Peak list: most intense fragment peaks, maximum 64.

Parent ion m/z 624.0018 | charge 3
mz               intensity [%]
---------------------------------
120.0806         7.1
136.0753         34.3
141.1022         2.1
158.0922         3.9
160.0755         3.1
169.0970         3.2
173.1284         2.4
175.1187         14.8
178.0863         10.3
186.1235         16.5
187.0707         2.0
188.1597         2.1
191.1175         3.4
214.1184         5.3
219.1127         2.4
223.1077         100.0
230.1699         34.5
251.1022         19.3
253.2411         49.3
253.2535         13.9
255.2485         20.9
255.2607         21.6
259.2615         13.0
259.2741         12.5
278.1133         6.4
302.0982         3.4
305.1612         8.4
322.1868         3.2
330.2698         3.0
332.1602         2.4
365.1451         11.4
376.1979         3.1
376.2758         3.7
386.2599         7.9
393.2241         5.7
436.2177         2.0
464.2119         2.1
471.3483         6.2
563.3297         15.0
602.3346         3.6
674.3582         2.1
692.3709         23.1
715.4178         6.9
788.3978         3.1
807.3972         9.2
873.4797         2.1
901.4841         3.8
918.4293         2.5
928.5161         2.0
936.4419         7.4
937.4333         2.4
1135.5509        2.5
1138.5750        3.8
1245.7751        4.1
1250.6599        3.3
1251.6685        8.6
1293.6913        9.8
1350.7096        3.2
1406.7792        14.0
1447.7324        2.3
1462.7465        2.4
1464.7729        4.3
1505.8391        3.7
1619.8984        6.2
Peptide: SYNVLK(+229.16)EDEGIAFR - 99%
Modified residues: a TMT 6/10/11-plex tag on K6
Molecular formula: C81[13C]4H133N20[15N]O26
Theoretical neutral mass: 1868.9835 Da
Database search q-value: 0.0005
Protein match: thioredoxin-dependent peroxiredoxin (MGAL_10B024559, A0A8B6FK09)
Protein positions: 32-45
Precursor neutral mass: 1868.984 Da
Stretches of unproven order: S1-Y2, G10-I11
Peak annotations: 120.0806 Imm-F; 136.0753 Imm-Y; 158.0922 y1-17; 175.1187 y1; 186.1235 int. NV-28; 187.0707 int. EG; 191.1175 int. AF-28; 214.1184 int. NV; 219.1127 int. AF; 223.1077 a2; 230.1699 whole tag; 251.1022 b2; 278.1133 int. YN; 302.0982 int. DEG; 305.1612 y2-17; 322.1868 y2; 365.1451 b3; 376.1979 y3-17; 393.2241 y3; 436.2177 a4; 464.2119 b4; 471.3483 int. LK(+229.16); 563.3297 y5; 602.3346 int. K(+229.16)ED; 674.3582 y6-18; 692.3709 y6; 715.4178 int. LK(+229.16)ED; 807.3972 y7; 918.4293 y8-18; 936.4419 y8; 1293.6913 y9; 1406.7792 y10; 1505.8391 y11; 1619.8984 y12

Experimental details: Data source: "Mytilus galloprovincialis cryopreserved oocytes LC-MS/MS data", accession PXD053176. The sample comes from Mytilus galloprovincialis. The sample: material: oocytes; multiplexed conditions: seawater control, DMSO 1.5 M, ethylene glycol 1.5 M, each cryoprotectant with flash freezing or monitored slow freezing; fraction: 3. Enzyme used for proteolysis: trypsin. These spectra were measured on LTQ Orbitrap Elite.